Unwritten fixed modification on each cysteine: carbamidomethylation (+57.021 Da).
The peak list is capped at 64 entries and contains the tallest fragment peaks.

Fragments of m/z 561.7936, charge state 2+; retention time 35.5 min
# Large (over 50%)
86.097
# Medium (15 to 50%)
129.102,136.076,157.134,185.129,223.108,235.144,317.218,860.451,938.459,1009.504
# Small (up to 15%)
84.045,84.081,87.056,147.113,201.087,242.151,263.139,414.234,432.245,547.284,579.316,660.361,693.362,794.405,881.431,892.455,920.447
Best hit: IAGSTNFN[+0.9840]GIK
ID confidence: secure
PTMs: deamidation on N8
Formula: C49H79N13O17
Calculated mass: 1121.5717 Da
Neutral mass: 1121.573 Da
Residues the ladder does not order: G9-I10
Explained peaks: imm K-NH3 84.081; imm L/I 86.097; imm N 87.056; y(1)-H2O 129.102; y(1) 147.113; a(2) 157.134; b(2) 185.129; b(3) 242.151; y(3) 317.218; y(4)-H2O 414.234; y(4) 432.245; y(5) 579.316; y(6) 693.362; y(7) 794.405; y(8) 881.431; y(9)-H2O 920.447; y(9) 938.459; y(10) 1009.504

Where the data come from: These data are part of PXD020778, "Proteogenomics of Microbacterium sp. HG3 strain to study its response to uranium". Organism: Microbacterium sp. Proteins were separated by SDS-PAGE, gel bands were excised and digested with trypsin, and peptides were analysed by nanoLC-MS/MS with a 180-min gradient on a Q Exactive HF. The sample: strain: HG3. Proteins were subjected to digestion with trypsin. These spectra were measured on Q Exactive HF.